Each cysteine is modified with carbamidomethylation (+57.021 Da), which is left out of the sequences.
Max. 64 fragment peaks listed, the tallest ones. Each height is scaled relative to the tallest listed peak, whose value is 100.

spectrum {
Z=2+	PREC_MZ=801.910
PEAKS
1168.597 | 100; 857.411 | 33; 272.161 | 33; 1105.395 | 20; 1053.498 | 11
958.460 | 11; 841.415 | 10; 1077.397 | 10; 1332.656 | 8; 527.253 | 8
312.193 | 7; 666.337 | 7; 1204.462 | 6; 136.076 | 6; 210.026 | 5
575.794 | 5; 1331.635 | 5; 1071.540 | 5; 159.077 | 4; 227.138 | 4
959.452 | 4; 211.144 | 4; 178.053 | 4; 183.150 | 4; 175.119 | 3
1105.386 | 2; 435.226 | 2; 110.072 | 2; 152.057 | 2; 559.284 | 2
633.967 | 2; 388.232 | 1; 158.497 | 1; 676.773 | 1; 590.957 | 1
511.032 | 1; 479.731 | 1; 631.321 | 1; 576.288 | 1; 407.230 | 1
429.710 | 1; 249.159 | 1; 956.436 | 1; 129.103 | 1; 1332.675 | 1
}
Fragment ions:
- 136.076: imm(Y)
- 159.077: b2
- 175.119: y1
- 183.150: internal PL-CO
- 211.144: internal PL
- 272.161: b3
- 312.193: internal PLT
- 388.232: y4
- 407.230: a4
- 435.226: b4
- 479.731: y9²⁺
- 575.794: y11-H2O²⁺
- 576.288: y11-NH3²⁺
- 631.321: y6
- 666.337: y12²⁺
- 857.411: y8
- 958.460: y9
- 1071.540: y10
- 1168.597: y11
- 1331.635: y12
Assignment: SAIYPLTPEQDAAAR
Confidence in the match: 99%
Also possible: none found
PTMs: none
Monoisotopic mass: 1601.8049 Da
Intensity explained: 68%
Backbone bonds with an ion: 9 of 14
Taxon: Escherichia coli
Precursor neutral mass: 1601.805 Da
Residues the ladder does not order: S1-A2, P8-E9, Q10-D11

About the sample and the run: The sample derives from Escherichia coli. Sample conditions: strain: chi1488 (minicell-producing); material: minicells (cell poles); extract: anti-GFP pull-down of MS2-GFP-bound RNA, on-bead tryptic digest. Enzyme used for proteolysis: trypsin. Mass spectrometer used: Q Exactive Plus. Peaks come from MaxQuant's processed lists, in which most multiply charged fragments are given as 1+.